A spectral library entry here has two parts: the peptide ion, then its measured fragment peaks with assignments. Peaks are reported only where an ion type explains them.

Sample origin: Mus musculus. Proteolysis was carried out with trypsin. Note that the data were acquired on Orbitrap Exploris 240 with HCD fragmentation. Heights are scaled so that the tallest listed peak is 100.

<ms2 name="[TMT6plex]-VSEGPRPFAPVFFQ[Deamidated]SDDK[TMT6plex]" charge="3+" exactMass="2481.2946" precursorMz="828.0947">
<mz_values>120.079 197.125 230.166 301.239 329.234 376.269 428.242 468.253 491.295 545.306 602.326 634.344 683.873 693.350 757.409 822.391 838.447 895.460 895.967 969.462 1116.522 1312.639</mz_values>
<intensity_values>31 9 100 12 14 65 10 12 27 18 23 11 16 23 15 16 23 9 12 11 15 12</intensity_values>
<ann>"imm(F)" "int(PV)" "tag ion" "a1" "b1" "y1" "b6(2+)" "b7-NH3(2+)" "y2" "b3" "b4" "b10(2+)" "b11(2+)" "y4" "b12(2+)" "y5" "b6-NH3" "b14(2+)" "b14(2+)+i" "y6" "y7" "y9"</ann>
</ms2>
Reliability: confident, 99%

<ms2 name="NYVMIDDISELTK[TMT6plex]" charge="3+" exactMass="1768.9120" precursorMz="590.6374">
<mz_values>136.074 189.084 201.120 203.118 215.136 217.078 217.134 229.115 230.167 231.058 231.113 245.128 250.115 278.109 344.140 360.152 376.270 377.176 459.307 475.178 477.316 508.214 572.388 701.428 719.438 788.458 806.469</mz_values>
<intensity_values>32 7 7 10 4 10 21 5 25 5 10 8 56 31 19 8 61 48 8 14 100 10 15 12 15 20 23</intensity_values>
<ann>"imm(Y)" "int(SE-CO)" "int(IS)" "int(VM-CO)" "int(LT)" "int(SE)" "int(MI-CO)" "int(ID)" "tag ion" "int(DD)" "int(VM)" "int(MI)" "a2" "b2" "int(IDD)" "b3-NH3" "y1" "b3" "y2-H2O" "int(MIDD)" "y2" "b4" "y3-H2O" "y4-H2O" "y4" "y5-H2O" "y5"</ann>
</ms2>
Reliability: confident, 99%